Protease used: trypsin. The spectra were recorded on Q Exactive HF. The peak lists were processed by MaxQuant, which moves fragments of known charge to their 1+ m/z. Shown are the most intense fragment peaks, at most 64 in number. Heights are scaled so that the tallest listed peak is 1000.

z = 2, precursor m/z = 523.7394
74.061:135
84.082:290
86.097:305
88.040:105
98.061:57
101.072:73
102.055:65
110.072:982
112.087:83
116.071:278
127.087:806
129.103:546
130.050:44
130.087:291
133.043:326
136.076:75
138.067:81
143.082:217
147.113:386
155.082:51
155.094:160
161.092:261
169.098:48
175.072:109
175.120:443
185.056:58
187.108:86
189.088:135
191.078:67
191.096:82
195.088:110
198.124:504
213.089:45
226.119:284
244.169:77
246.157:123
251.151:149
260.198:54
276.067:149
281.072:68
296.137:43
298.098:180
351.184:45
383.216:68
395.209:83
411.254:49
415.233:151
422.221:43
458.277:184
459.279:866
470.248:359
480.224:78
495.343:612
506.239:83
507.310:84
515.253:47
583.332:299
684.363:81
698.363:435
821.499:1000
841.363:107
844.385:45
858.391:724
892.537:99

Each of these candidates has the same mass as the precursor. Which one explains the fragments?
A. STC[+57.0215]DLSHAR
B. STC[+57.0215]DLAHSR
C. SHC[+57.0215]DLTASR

Answer A: STC[+57.0215]DLSHAR.

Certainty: 99%
Annotation:
74.061  immonium T
86.097  immonium L/I
88.040  immonium D
110.072  immonium H
112.087  immonium R-17
133.043  immonium C(cam)
161.092  a2
175.120  y1
189.088  b2
246.157  y2
296.137  int(SHA)
383.216  y3
470.248  y4
480.224  y8^2
583.332  y5
698.363  y6
841.363  y7-17
858.391  y7